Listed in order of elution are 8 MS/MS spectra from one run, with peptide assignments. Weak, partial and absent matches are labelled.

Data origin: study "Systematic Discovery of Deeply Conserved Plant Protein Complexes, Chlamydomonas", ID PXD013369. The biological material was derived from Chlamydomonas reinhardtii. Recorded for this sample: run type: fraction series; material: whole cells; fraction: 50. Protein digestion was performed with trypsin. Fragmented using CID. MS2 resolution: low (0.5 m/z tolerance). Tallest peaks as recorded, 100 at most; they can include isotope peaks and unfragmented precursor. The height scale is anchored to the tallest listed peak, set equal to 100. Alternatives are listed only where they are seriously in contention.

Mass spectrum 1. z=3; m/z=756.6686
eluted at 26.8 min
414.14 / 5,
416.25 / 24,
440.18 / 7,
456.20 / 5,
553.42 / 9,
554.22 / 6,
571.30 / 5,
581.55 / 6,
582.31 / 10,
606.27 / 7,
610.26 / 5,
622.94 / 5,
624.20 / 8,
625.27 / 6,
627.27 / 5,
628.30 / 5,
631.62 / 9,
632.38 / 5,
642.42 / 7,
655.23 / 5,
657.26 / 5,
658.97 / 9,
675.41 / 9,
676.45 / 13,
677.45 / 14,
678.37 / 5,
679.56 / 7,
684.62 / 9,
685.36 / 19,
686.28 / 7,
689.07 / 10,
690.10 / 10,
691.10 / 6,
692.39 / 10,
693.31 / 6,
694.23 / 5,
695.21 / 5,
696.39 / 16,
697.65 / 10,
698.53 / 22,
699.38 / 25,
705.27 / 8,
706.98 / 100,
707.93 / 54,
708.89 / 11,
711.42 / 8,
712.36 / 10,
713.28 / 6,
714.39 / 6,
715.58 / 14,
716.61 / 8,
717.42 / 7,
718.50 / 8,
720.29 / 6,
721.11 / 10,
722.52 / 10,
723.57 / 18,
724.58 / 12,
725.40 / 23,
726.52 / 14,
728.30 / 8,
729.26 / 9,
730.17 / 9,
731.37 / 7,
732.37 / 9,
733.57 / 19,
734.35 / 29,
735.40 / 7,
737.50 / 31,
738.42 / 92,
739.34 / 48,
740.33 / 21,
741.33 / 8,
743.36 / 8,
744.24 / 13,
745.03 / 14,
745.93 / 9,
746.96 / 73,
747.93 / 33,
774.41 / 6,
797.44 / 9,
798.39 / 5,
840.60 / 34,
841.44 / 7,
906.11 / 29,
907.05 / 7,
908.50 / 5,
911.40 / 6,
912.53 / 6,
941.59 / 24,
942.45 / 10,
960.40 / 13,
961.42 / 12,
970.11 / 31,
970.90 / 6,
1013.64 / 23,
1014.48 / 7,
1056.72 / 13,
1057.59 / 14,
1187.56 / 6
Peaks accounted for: y4 440.18 | y8 797.44 | y9 960.40 | y11 1187.56 | y12++ 622.94 | y14++ 715.58 | y16++ 840.60 | y17++ 906.11 | y18++ 941.59 | y19++ 970.11 | y20++ 1013.64 | y22+++ 737.50 | y8 isotope 798.39
First choice: GPSSGAMYSANGQVYGDNAAGHR via the M+1 peak (confidence 0.99)
Molecular formula: C93H139N31O34S; Calculated mass: 2265.9821 Da; Taxon: Chlamydomonas reinhardtii

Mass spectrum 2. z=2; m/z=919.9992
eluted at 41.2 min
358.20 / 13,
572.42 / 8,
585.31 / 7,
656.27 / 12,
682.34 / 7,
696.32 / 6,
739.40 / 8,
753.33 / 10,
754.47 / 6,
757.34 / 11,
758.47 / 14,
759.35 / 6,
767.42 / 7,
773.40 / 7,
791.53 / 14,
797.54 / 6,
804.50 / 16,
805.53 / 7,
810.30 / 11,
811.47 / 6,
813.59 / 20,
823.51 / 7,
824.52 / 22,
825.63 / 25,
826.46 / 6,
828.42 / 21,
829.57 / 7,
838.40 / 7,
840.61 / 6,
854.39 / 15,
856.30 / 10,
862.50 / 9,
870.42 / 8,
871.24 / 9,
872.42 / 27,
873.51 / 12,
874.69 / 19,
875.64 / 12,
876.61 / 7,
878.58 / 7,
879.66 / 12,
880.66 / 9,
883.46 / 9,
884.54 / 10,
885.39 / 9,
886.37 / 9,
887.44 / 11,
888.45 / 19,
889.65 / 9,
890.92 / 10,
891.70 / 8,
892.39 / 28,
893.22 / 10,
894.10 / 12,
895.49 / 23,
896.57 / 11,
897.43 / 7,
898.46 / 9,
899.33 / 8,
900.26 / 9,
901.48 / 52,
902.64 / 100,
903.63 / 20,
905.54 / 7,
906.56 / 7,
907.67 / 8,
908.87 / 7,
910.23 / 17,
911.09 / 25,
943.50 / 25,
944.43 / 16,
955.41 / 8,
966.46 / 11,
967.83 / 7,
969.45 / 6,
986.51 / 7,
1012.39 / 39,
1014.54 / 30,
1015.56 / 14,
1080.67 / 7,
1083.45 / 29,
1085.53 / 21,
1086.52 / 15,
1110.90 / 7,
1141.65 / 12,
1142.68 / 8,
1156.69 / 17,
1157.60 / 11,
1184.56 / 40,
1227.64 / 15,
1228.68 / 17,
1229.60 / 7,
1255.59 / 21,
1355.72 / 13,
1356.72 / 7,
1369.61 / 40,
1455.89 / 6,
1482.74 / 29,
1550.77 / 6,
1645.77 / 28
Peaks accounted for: y5 572.42 | y7 758.47 | y8 872.42 | y9 943.50 | y10 1014.54 | y11 1085.53 | y12 1156.69 | y13 1227.64 | y14 1355.72 | b7 682.34 | b8 753.33 | b9 824.52 | b10 895.49 | b11 966.46 | b12 1080.67 | b17 1550.77 | b10-NH3 878.58 | b18-H2O 1645.77 | b8 isotope 754.47 | y7 isotope 759.35 | y8 isotope 873.51 | b10 isotope 896.57 | y9 isotope 944.43 | y10 isotope 1015.56 | y11 isotope 1086.52 | y12 isotope 1157.60 | y14 isotope 1356.72
First choice: LAAQVQAAAAANGEANVLR via the M+1 peak (confidence 0.99)
Molecular formula: C77H132N26O26; Calculated mass: 1836.9806 Da; Taxon: Chlamydomonas reinhardtii

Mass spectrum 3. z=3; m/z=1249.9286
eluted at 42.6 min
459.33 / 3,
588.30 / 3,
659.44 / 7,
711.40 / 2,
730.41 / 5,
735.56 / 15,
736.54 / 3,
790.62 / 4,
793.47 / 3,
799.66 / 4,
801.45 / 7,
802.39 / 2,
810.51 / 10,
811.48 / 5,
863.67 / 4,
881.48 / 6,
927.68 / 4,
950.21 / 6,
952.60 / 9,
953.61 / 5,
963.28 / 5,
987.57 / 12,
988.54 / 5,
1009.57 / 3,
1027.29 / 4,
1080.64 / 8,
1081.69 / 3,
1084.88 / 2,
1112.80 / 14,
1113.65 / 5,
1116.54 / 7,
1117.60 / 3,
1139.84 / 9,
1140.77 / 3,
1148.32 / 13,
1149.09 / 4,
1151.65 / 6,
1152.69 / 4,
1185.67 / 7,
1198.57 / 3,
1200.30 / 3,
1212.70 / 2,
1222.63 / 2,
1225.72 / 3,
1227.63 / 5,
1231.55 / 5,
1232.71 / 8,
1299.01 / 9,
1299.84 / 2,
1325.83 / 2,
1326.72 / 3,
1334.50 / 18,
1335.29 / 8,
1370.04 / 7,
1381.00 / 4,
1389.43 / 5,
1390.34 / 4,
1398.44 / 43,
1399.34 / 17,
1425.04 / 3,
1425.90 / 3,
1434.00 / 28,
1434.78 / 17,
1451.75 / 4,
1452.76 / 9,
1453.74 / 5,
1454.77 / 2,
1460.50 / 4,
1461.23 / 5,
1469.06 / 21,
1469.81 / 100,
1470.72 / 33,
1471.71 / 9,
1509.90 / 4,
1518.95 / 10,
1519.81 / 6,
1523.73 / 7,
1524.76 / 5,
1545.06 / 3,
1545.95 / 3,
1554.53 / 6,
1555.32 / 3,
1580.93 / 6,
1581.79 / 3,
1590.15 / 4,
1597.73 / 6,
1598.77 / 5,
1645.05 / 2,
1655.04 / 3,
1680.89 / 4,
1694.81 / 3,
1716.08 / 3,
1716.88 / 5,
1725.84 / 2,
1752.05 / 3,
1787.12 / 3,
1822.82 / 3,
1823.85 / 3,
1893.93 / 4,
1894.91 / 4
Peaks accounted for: y5 459.33 | y6 588.30 | y7 659.44 | y8 730.41 | y9 801.45 | y11 987.57 | y12 1116.54 | y15 1470.72 | y22++ 1112.80 | y23++ 1148.32 | y26++ 1299.01 | y27++ 1334.50 | y29++ 1398.44 | y30++ 1434.00 | y31++ 1469.81 | y32++ 1518.95 | b7 711.40 | b8 810.51 | b9 881.48 | b10 952.60 | b11 1009.57 | b12 1080.64 | b13 1151.65 | b16 1452.76 | b17 1523.73 | b19 1694.81 | b20 1822.82 | b21 1893.93 | b24++ 1139.84 | b35++ 1680.89 | y13-H2O 1227.63 | b8-NH3 793.47 | y9 isotope 802.39 | b8 isotope 811.48 | b10 isotope 953.61 | y11 isotope 988.54 | b12 isotope 1081.69 | y12 isotope 1117.60 | b13 isotope 1152.69 | y15 isotope 1471.71 | b17 isotope 1524.76 | b20 isotope 1823.85 | b21 isotope 1894.91
First choice: LQAQQAAVAAGAADGEAGNQAQQQPQQ(+0.98)EGEAAAEAAAAR (confidence 0.20); LQAQQAAVAAGAADGEAGNQAQQQPQ(+0.98)QEGEAAAEAAAAR (confidence 0.20); LQAQQAAVAAGAADGEAGNQ(+0.98)AQQQPQQEGEAAAEAAAAR (confidence 0.15); LQAQQAAVAAGAADGEAGN(+0.98)QAQQQPQQEGEAAAEAAAAR (confidence 0.15)
Positional isomers that this scan does not fully resolve.

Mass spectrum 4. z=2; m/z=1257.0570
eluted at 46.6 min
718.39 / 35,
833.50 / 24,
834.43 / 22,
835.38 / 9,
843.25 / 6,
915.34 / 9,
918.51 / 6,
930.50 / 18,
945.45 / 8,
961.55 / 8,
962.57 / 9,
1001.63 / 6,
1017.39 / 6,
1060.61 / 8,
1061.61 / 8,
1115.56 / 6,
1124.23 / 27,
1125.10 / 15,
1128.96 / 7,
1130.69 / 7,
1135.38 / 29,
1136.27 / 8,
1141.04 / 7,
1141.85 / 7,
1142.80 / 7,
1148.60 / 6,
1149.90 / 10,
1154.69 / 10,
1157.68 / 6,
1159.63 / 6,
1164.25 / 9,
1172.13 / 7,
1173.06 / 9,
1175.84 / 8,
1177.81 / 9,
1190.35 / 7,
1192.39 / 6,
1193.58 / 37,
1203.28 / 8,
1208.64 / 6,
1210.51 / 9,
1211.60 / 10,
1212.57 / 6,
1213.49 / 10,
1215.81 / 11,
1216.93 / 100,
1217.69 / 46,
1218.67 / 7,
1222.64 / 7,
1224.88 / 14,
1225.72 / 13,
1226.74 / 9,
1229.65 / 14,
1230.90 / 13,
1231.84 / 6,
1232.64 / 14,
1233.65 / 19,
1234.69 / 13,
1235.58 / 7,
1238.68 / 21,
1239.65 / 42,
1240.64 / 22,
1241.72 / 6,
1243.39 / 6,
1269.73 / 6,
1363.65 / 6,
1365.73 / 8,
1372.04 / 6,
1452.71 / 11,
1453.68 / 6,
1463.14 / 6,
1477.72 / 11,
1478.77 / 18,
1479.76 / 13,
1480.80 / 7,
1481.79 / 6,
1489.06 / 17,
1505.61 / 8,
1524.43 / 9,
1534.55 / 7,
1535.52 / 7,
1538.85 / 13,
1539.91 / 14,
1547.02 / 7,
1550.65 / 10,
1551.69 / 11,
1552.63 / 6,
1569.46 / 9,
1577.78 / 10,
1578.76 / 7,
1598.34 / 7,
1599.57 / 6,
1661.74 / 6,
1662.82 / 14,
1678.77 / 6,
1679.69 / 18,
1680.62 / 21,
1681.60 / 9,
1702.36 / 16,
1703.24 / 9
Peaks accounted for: y7 833.50 | y8 961.55 | y9 1060.61 | y10 1175.84 | y11 1232.64 | y12 1363.65 | y13 1478.77 | y14 1577.78 | y21++ 1164.25 | b14 1452.71 | b15 1551.69 | b16 1679.69 | y6-H2O 718.39 | y10-H2O 1157.68 | b9-NH3 918.51 | b10-NH3 1017.39 | b15-NH3 1534.55 | b16-H2O 1661.74 | b14 isotope 1453.68 | y13 isotope 1479.76 | b15-NH3 isotope 1535.52 | b15 isotope 1552.63 | y14 isotope 1578.76 | b16 isotope 1680.62
First choice: NAAGM(+15.99)ETDEVN(+0.98)MGDVQPDYTIPK via the M+1 peak (confidence 0.75); NAAGM(+15.99)ETDEVNMGDVQPDYTIPK via the M+2 peak (confidence 0.15)
Deamidation and a 13C precursor both add about 1 Da.
Taxon: Chlamydomonas reinhardtii

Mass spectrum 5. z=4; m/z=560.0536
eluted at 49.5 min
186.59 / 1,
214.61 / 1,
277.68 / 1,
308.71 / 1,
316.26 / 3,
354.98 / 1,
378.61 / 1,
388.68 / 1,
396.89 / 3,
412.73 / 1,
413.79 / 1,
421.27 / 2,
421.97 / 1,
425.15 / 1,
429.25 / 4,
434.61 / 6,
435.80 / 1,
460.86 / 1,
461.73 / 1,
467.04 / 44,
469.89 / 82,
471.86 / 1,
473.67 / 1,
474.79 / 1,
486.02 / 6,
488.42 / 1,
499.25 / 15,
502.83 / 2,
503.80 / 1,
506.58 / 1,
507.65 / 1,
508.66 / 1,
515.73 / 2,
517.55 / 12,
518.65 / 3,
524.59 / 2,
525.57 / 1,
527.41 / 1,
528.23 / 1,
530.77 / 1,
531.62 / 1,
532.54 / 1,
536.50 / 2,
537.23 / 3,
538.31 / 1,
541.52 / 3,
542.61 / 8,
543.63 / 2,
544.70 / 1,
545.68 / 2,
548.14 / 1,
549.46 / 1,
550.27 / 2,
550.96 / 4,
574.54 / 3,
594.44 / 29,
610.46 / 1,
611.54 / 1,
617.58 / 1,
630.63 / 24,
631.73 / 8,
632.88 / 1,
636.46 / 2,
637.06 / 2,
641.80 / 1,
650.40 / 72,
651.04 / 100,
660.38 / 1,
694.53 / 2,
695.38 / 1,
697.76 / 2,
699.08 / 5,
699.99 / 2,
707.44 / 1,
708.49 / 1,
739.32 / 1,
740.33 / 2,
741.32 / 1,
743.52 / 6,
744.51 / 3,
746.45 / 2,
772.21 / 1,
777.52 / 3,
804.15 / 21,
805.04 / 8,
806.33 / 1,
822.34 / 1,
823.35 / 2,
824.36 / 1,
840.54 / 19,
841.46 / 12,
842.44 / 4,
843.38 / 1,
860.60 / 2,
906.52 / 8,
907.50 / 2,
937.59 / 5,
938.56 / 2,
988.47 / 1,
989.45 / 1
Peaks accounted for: y5 630.63 | y6 743.52 | y7 840.54 | y8 937.59 | b11++ 650.40 | b12++ 699.08 | b14++ 804.15 | y5 isotope 631.73 | y6 isotope 744.51 | y7 isotope 841.46 | y8 isotope 938.56
First choice: C(+57.02)RDYVLGHNALPPLLEQLK via the M+1 peak (confidence 0.90)
Molecular formula: C100H162N28O28S; Calculated mass: 2235.1834 Da; Taxon: Chlamydomonas reinhardtii

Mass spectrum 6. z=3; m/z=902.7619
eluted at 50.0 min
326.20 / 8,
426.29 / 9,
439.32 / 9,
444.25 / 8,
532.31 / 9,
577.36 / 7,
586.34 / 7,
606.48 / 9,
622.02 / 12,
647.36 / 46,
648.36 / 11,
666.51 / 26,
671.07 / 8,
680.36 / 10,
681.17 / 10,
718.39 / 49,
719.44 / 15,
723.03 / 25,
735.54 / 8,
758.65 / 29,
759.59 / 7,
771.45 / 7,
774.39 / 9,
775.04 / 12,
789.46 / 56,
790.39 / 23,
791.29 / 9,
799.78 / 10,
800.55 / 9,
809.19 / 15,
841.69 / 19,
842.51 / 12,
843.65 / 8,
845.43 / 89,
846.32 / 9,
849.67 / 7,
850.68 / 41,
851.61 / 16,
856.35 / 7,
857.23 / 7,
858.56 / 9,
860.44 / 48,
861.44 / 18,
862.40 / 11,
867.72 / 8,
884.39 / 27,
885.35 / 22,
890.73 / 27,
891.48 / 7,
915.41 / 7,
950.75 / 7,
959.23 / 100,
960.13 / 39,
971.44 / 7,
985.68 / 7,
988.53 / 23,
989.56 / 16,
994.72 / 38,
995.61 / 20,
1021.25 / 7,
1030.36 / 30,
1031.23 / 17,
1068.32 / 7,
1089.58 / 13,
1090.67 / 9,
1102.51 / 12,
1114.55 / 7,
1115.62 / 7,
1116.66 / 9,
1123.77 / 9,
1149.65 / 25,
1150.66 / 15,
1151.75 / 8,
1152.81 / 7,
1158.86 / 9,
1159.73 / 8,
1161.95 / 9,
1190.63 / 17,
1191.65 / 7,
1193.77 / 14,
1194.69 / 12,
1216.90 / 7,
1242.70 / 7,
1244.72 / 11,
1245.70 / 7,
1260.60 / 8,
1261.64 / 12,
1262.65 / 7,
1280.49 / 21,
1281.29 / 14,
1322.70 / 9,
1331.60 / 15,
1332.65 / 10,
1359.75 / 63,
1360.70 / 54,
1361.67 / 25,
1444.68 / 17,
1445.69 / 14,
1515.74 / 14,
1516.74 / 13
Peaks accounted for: y5 532.31 | y6 647.36 | y7 718.39 | y8 789.46 | y10 988.53 | y11 1089.58 | y12 1190.63 | y13 1261.64 | y21++ 1068.32 | b11 1102.51 | b13 1260.60 | b14 1331.60 | b14++ 666.51 | b15 1444.68 | b15++ 723.03 | b16 1515.74 | b16++ 758.65 | b17++ 809.19 | b20++ 959.23 | b21++ 994.72 | b22++ 1030.36 | y8-H2O 771.45 | b21-H2O++ 985.68 | b22-H2O++ 1021.25 | y9 or b9 860.44 | b26++ or y13-NH3 1244.72 | y6 isotope 648.36 | y7 isotope 719.44 | y8 isotope 790.39 | y10 isotope 989.56 | y11 isotope 1090.67 | y12 isotope 1191.65 | y13 isotope 1262.65 | b14 isotope 1332.65
First choice: AAASAAQC(+57.02)EELSAALATTQAAADEQGAK via the M+1 peak (confidence 0.99)
Molecular formula: C109H181N33O45S; Calculated mass: 2704.2610 Da; Taxon: Chlamydomonas reinhardtii

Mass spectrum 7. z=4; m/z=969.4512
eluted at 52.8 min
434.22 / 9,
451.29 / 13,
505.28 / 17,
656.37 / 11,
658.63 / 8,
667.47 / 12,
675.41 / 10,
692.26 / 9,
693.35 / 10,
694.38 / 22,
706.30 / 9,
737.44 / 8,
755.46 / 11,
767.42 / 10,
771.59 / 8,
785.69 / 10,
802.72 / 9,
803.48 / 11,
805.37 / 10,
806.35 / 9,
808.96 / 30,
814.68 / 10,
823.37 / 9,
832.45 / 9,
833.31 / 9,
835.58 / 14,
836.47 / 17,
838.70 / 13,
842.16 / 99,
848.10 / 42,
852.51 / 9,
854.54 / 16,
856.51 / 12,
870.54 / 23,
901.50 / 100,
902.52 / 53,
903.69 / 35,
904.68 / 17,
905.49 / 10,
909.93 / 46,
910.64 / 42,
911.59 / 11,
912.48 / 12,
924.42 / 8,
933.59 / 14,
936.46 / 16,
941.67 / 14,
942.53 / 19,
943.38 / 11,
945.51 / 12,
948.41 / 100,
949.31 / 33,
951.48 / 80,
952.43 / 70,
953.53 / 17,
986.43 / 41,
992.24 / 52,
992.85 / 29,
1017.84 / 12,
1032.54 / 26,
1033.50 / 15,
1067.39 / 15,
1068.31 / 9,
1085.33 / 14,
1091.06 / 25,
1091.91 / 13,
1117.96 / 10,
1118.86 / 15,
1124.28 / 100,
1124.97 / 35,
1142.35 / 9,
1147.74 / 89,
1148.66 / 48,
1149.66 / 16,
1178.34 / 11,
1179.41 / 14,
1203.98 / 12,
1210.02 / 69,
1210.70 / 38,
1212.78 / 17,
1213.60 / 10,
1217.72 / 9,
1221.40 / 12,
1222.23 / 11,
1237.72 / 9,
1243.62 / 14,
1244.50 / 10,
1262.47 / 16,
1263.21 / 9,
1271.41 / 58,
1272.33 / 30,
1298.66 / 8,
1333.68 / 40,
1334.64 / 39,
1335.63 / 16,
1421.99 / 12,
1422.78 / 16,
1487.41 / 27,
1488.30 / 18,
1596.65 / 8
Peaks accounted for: y3 434.22 | y4 505.28 | y6 675.41 | y8 901.50 | y9 1032.54 | y11 1333.68 | y11++ 667.47 | b17++ 1085.33 | b19++ 1178.34 | b21++ 1271.41 | b21+++ 848.10 | b22+++ 909.93 | b23++ 1421.99 | b23+++ 948.41 | b24++ 1487.41 | b24+++ 992.24 | b28+++ 1124.28 | b30+++ 1210.02 | b8-H2O 986.43 | y10 or b29+++ 1147.74 | y8 isotope 902.52 | y9 isotope 1033.50 | y11 isotope 1334.64
First choice: ELHDDEHKKPYWFNVETGESVWDMPEAVAWTK via the M+1 peak (confidence 0.80); ELHDDEHKKPYWFN(+0.98)VETGESVWDMPEAVAWTK (confidence 0.15)
Deamidation and a 13C precursor both add about 1 Da.
Taxon: Chlamydomonas reinhardtii

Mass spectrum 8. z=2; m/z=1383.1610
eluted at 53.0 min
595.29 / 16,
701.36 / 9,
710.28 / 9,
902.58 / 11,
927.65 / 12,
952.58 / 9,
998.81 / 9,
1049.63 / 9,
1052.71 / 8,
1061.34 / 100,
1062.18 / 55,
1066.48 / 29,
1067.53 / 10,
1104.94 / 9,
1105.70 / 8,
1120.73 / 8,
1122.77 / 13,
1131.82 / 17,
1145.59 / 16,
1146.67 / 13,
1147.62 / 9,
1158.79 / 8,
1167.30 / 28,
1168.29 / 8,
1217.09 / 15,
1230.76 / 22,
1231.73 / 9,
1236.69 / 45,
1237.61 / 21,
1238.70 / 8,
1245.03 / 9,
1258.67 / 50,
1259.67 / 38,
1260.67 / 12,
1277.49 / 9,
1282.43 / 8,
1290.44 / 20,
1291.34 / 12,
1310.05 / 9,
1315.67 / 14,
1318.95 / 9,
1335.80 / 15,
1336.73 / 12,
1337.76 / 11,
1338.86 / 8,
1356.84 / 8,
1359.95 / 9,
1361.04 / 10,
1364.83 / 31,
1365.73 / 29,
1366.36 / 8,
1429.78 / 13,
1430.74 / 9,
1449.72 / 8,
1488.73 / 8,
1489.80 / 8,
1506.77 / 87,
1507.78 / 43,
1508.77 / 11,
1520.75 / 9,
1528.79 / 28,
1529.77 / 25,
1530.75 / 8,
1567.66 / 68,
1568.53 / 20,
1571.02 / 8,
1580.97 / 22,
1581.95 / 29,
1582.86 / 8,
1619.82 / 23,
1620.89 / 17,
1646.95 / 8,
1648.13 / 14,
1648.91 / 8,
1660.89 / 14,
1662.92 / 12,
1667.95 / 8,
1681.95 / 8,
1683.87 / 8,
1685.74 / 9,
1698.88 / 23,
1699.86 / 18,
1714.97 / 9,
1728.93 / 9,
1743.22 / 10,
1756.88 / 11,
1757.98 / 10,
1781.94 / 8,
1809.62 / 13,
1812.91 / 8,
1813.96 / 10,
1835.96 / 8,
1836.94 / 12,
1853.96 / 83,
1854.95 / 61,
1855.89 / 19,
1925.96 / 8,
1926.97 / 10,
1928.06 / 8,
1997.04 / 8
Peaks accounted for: y5 595.29 | y6 710.28 | y8 952.58 | y9 1066.48 | y11 1236.69 | y12 1335.80 | y13 1449.72 | y14 1506.77 | y15 1619.82 | y16 1756.88 | y17 1853.96 | y17++ 927.65 | y20++ 1131.82 | y21++ 1167.30 | y23++ 1290.44 | b10 1145.59 | b11 1258.67 | b12 1315.67 | b13 1429.78 | b14 1528.79 | b16 1698.88 | b17 1812.91 | b18 1925.96 | y14-H2O 1488.73 | y17-H2O 1835.96 | y17-NH3 1836.94 | y18-NH3 1997.04 | b16-NH3 1681.95 | y9 isotope 1067.53 | b10 isotope 1146.67 | y11 isotope 1237.61 | b11 isotope 1259.67 | y12 isotope 1336.73 | b13 isotope 1430.74 | y14 isotope 1507.78 | b14 isotope 1529.77 | y15 isotope 1620.89 | b16 isotope 1699.86 | y16 isotope 1757.98 | b17 isotope 1813.96 | y17 isotope 1854.95 | b18 isotope 1926.97
First choice: GQFVAFTC(+57.02)PHIGNVGINLEDMESTK via the M+1 peak (confidence 0.99)
Molecular formula: C120H186N32O39S2; Calculated mass: 2763.2996 Da; Taxon: Chlamydomonas reinhardtii